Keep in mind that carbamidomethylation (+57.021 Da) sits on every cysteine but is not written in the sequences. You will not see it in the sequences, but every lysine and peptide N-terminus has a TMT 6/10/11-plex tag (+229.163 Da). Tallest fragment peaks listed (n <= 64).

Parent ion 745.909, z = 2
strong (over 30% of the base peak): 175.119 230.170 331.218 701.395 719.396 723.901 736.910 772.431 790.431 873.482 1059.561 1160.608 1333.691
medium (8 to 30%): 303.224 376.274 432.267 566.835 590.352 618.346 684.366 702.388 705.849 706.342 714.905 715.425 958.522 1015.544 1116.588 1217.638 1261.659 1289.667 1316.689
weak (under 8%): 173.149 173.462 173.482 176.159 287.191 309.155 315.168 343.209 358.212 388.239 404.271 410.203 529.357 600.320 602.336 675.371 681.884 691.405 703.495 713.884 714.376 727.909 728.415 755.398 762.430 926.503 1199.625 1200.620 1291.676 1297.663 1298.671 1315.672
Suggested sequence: TTWTAPAGTTVR 99%
Modified residues: only the fixed ones; Elemental formula: C63[13C]4H108N17[15N]O20; Calculated mass: 1489.8092 Da; Explained intensity: 56%; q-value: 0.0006; Neutral mass: 1489.803 Da; Stretches of unproven order: P6-A7
Annotated peaks:
- 175.12: y1
- 230.17: whole tag
- 303.22: a1
- 331.22: b1
- 358.21: y3-NH3
- 404.27: a2
- 432.27: b2
- 590.35: a3
- 618.35: b3
- 684.37: y7-NH3
- 701.40: y7
- 719.40: b4
- 736.91: precursor-H2O^2
- 772.43: y8
- 790.43: b5
- 873.48: y9
- 958.52: b7
- 1015.54: b8
- 1059.56: y10
- 1116.59: b9
- 1160.61: y11
- 1199.63: b10-H2O
- 1200.62: b10-H2O iso1
- 1217.64: b10

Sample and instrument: Sample: Chlamydomonas reinhardtii. The study examines extracellular vesicles released by the green microalga Chlamydomonas reinhardtii at different growth stages and under nitrogen depletion. EV proteomes were compared across logarithmic growth, nitrogen depletion and plateau (stationary) stage cultures, each in triplicate. Experimental condition: material: extracellular vesicles from culture medium. Proteins were proteolysed with trypsin. How were the spectra acquired? On Orbitrap Fusion, using HCD.